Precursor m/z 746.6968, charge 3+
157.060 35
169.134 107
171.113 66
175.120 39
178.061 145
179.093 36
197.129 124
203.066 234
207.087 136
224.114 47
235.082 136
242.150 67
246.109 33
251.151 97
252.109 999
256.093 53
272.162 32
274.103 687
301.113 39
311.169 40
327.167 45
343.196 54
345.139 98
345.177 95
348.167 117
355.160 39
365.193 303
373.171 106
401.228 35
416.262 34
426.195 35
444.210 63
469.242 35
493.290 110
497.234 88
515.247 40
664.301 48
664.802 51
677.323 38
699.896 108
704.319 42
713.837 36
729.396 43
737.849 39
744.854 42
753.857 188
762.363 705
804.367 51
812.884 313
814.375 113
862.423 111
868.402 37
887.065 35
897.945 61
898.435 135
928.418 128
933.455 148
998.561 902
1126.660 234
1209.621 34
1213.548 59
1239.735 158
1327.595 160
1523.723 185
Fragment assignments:
  677.323 y7
  814.375 y8 +H
  928.418 y9 +N
  1213.548 y12 +GEV
  1327.595 y13 +N
  664.301 y13(2+)
  713.837 y14(2+) +V
  1523.723 y15 +P
  762.363 y15(2+)
  812.884 y16(2+) +T
  862.423 y17(2+) +V
  897.945 y18(2+) +A
  933.455 y19(2+) +A
  203.066 b2 +SD
  274.103 b3 +A
  373.171 b4 +V
  444.210 b5 +A
  515.247 b6 +A
  753.857 y15-17(2+)
  804.367 y16-17(2+)
  256.093 b3-18
  355.160 b4-18
  426.195 b5-18
  497.234 b6-18
  246.109 a3
  345.177 a4
  169.134 internal-PV-28
  171.113 internal-AV
  197.129 internal-PV
  224.114 internal-NH-28
  242.150 internal-AVA
  252.109 internal-NH
  272.162 internal-AVT
  301.113 internal-NGE
  311.169 internal-PVN
  343.196 internal-AAVT
  664.802 y13(2+) iso1
Putative peptide: SDAVAAVTPVNGEVNHNSSNGAK
Assignment confidence: very high
Modified residues: none
Chemical formula: C91H148N30O36
Mass error: +0.6 ppm
Matched intensity: 63%
Cleavages seen: 13 of 22
From protein: type I protein arginine methyltransferase (NEMVEDRAFT_v1g179399, A7RLI7)
Taxon: Nematostella vectensis
Precursor neutral mass: 2237.069 Da

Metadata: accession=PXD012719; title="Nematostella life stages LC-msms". The sample analysed here came from Nematostella vectensis. The proteins underwent trypsin digestion. Spectra from Q Exactive, fragmentation method HCD.